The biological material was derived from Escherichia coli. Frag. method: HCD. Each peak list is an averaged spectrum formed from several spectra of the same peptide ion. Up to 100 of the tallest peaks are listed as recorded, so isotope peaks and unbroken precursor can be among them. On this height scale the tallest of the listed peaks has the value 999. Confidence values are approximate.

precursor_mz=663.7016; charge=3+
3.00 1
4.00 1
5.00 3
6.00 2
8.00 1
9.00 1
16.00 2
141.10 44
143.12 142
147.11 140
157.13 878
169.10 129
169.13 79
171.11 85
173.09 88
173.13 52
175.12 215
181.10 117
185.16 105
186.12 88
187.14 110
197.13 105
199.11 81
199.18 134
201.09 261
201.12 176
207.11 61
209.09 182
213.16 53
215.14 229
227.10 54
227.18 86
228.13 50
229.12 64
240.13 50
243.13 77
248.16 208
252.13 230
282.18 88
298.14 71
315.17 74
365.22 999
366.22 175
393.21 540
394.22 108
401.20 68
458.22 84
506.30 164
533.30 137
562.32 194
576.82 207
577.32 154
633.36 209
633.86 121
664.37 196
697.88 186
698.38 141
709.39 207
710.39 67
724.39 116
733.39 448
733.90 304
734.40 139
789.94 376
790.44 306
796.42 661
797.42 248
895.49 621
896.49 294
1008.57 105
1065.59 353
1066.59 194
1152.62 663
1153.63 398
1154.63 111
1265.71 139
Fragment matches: 147.11 -> y1 +K, 248.16 -> y2 +T, 562.32 -> y5 +GKE, 709.39 -> y6 +F, 796.42 -> y7 +S, 895.49 -> y8 +V, 1008.57 -> y9 +I, 1065.59 -> y10 +G, 533.30 -> y10^2, 1152.62 -> y11 +S, 576.82 -> y11^2, 1265.71 -> y12 +I, 633.36 -> y12^2, 697.88 -> y13^2 +E, 733.39 -> y14^2 +A, 789.94 -> y15^2 +L, 227.10 -> b2 +EP, 298.14 -> b3 +A, 724.39 -> b7, 209.09 -> b2-H2O, 393.21 -> b4-H2O, 506.30 -> b5-H2O, 199.11 -> a2, 141.10 -> internal PA-CO, 143.12 -> internal GI-CO, 169.10 -> internal PA, 171.11 -> internal GI, 173.09 -> internal AE-CO, 173.13 -> internal IS-CO, 185.16 -> internal IV-CO, 186.12 -> internal GK, 199.18 -> internal IL-CO, 201.09 -> internal AE, 201.12 -> internal IS, 213.16 -> internal IV, 215.14 -> internal EI-CO, 227.18 -> internal IL, 243.13 -> internal EI, 282.18 -> internal PAI, 401.20 -> internal AEIS, 394.22 -> b4-H2O iso1, 577.32 -> y11^2 iso1, 633.86 -> y12^2 iso1, 698.38 -> y13^2 iso1, 710.39 -> y6 iso1, 733.90 -> y14^2 iso1, 734.40 -> y14^2 iso2, 790.44 -> y15^2 iso1, 797.42 -> y7 iso1, 896.49 -> y8 iso1, 1066.59 -> y10 iso1, 1153.63 -> y11 iso1, 1154.63 -> y11 iso2
Candidate sequences:
- EPAILAEISGIVSFGKETK (0.99)
Formula: C90H149N21O29; Theoretical neutral mass: 1988.0830 Da; Matched intensity: 75%; Species: Escherichia coli